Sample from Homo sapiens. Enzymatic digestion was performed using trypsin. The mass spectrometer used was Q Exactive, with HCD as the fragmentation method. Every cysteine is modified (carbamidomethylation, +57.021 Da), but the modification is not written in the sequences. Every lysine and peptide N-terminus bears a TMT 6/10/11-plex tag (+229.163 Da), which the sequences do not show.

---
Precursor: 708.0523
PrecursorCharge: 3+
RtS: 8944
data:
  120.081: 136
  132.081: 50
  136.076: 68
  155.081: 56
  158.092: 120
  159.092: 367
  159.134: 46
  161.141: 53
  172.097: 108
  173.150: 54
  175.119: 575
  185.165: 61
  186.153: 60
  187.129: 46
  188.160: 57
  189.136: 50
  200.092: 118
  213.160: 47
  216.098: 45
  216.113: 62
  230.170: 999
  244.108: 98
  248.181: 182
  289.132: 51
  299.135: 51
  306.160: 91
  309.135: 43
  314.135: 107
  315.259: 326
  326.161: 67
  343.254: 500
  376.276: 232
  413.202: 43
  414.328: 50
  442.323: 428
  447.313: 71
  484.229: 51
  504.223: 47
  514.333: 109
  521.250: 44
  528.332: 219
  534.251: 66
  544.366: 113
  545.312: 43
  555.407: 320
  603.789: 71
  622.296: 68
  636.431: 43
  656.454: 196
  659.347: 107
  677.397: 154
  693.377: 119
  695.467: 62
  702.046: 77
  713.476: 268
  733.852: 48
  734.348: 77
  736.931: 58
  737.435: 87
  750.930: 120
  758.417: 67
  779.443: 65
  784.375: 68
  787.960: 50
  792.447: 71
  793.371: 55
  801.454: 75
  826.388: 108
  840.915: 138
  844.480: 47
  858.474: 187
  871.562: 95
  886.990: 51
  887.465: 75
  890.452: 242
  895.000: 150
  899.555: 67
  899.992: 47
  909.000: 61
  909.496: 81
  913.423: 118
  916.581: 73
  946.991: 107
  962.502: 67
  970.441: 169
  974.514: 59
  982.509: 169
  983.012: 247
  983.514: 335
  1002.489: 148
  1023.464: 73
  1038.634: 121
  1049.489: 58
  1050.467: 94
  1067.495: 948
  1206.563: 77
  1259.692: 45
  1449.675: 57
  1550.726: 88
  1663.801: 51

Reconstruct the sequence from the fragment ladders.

Precursor record: m/z 708.0523 | charge 3+ | neutral mass 2121.135 Da.

y series (read from the C-terminus; start 19.018, water plus a proton):
y1 175.119: +156.101 = R
y2 306.160: +131.041 = M
y4 521.250: +215.090 = a gap that could be N + T, or Q + S
y5 622.296: +101.046 = T
y7 826.388: +204.092 = a gap that could be F + G
y8 913.423: +87.035 = S
y9 970.441: +57.018 = G
y10 1067.495: +97.054 = P
Remainder from the last y ion to MH+: 1054.65 = a gap of unknown composition

Series: b; read from: N-terminus; start: a proton (1.007):
b1 343.254: +342.247 = L/I with the terminal +229.16
b2 442.323: +99.069 = V
b3 555.407: +113.084 = L/I
b4 656.454: +101.047 = T
b5 713.476: +57.022 = G
b6 899.555: +186.079 = W

The complement of y 1067.495 lies 156.10 from b 899.555: R

These steps get as far as LVLTGWRPGS<gap 204.092>T<gap 215.090>MR, leaving the gaps open. L is written for L/I.

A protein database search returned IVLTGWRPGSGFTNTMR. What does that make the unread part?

204.092 = GF (calculated 204.090)
215.090 = NT (calculated 215.091)
Total: 2121.136 Da calculated, 2121.135 Da from the precursor.

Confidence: 99%
Peak annotations:
175.119 y1
306.160 y2
521.250 y4
622.296 y5
826.388 y7
913.423 y8
970.441 y9
1067.495 y10
534.251 y10²⁺
733.852 y13²⁺
784.375 y14²⁺
840.915 y15²⁺
890.452 y16²⁺
343.254 b1
442.323 b2
555.407 b3
656.454 b4
713.476 b5
899.555 b6
528.332 b7²⁺
677.397 b11²⁺
750.930 b12²⁺
801.454 b13²⁺
858.474 b14²⁺
909.000 b15²⁺
974.514 b16²⁺
158.092 y1-NH3
289.132 y2-NH3
504.223 y4-NH3
1049.489 y10-H2O
1050.467 y10-NH3
1206.563 y11-NH3
603.789 y11-NH3²⁺
1449.675 y13-NH3
1550.726 y14-NH3
1663.801 y15-NH3
695.467 b5-H2O
1038.634 b7-NH3
792.447 b13-H2O²⁺
899.992 b15-H2O²⁺
315.259 a1
414.328 a2
871.562 a6
702.046 p-H2O³⁺
155.081 internal PG
185.165 internal VL-CO
213.160 internal VL
216.098 internal TN
216.113 internal GW-CO
244.108 internal GW
299.135 internal PGSG
120.081 imm(F)
159.092 imm(W)
230.170 whole tag
734.348 y13²⁺ 13C
909.496 b15²⁺ 13C